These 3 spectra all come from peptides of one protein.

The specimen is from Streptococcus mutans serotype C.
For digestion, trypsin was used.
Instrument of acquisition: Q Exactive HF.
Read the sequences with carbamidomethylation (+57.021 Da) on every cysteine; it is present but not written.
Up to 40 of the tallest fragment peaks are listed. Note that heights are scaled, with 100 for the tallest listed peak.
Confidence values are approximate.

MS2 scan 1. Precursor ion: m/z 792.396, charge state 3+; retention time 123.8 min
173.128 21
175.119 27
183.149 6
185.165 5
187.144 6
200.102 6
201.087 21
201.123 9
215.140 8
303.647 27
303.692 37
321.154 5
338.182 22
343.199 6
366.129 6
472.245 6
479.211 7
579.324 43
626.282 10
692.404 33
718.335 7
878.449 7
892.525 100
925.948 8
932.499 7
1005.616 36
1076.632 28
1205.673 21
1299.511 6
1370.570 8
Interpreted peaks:
ion	m/z
y1 +R	175.119
y2 +Y	338.182
y4 +QL	579.324
y5 +L	692.404
y7 +VT	892.525
y8 +I	1005.616
y9 +A	1076.632
y10 +E	1205.673
b2 +IS	201.123
b4 +YD	479.211
b5 +F	626.282
b12	1370.570
y2-NH3	321.154
a2	173.128
internal TL-CO	187.144
internal QA	200.102
internal AE	201.087
internal TL	215.140
internal TLQ	343.199
internal SYD	366.129
Call: ISYDFSEEQAEAIVTLQLYR [99%]

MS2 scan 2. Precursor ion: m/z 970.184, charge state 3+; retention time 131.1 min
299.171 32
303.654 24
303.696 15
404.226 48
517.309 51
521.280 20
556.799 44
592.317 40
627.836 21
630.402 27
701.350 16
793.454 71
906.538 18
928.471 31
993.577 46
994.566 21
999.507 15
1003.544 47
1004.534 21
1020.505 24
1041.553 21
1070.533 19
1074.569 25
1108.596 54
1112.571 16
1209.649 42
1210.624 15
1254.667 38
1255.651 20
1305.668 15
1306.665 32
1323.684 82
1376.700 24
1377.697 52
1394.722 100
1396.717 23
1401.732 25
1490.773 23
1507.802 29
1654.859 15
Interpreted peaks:
ion	m/z
y3 +TQR	404.226
y4 +L	517.309
y6 +YI	793.454
y7 +I	906.538
y8 +S	993.577
y9 +D	1108.596
y10 +T	1209.649
y11 +N	1323.684
y12 +A	1394.722
y13 +I	1507.802
b3 +AIN	299.171
b9	928.471
b10 +L	1041.553
b10 2+	521.280
b11 2+ +A	556.799
b12 2+ +A	592.317
b13 +A	1254.667
b13 2+	627.836
b14 +F	1401.732
y11-NH3	1306.665
y12-H2O	1376.700
y12-NH3	1377.697
y13-NH3	1490.773
Call: AINLKEGDSLAAAFIANTDSIYILTQR [99%]

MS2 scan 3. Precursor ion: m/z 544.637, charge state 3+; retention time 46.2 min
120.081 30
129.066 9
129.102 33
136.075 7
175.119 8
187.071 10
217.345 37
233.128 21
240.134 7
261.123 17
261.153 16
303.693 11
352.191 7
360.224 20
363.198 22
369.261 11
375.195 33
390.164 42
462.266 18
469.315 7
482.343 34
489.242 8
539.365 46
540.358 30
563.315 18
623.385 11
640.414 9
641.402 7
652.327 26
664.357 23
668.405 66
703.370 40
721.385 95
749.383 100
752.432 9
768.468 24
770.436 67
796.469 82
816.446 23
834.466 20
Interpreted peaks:
ion	m/z
y2 +NK	261.153
y3 +V	360.224
y5 +YE	652.327
y6 +P	749.383
y6 2+	375.195
b4	469.315
b5 +A	540.358
b6 +T	641.402
b7 +E	770.436
y1-H2O	129.102
b2-NH3	240.134
b2-H2O 2+	120.081
b6-H2O	623.385
b7-H2O	752.432
b10-H2O 2+	563.315
internal PYE	390.164
imm(Y)	136.075
Call: KQIVATEIPYEVNK [99%]

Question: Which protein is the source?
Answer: DNA topoisomerase 4 subunit A (parC, A0AAX1K3Q6).

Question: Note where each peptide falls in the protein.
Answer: KQIVATEIPYEVNK (252-265), ISYDFSEEQAEAIVTLQLYR (407-426), AINLKEGDSLAAAFIANTDSIYILTQR (684-710).

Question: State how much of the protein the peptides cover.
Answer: The coverage comes to 61 of 818 residues, or 7%.